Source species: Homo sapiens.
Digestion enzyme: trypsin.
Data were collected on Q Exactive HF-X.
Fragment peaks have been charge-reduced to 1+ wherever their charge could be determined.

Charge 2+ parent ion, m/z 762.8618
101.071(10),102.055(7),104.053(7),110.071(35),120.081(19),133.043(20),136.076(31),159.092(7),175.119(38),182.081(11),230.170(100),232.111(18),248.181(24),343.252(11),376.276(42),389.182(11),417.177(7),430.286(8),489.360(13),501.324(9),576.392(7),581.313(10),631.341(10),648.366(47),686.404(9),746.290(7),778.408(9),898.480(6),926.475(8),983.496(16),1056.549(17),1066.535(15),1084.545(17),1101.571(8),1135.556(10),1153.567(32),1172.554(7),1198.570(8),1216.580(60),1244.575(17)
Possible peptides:
1) [TMT6plex]-RFDFMGTC[Carbamidomethyl]VY (0.99)
Calculated mass: 1523.7104 Da
Share of listed intensity explained: 55%
From protein: IgGFc-binding protein (FCGBP, Q9Y6R7)
Observed mass: 1523.709 Da
Peptide ends: one end was not made by the enzyme
Fragment assignments:
182.081 y1
648.366 b3
926.475 b5
983.496 b6
1084.545 b7
1244.575 b8
631.341 b3-NH3
778.408 b4-NH3
1066.535 b7-H2O
898.480 a5
1056.549 a7
1216.580 a8
104.053 immonium M
120.081 immonium F
133.043 immonium C(cam)
136.076 immonium Y
230.170 tag ion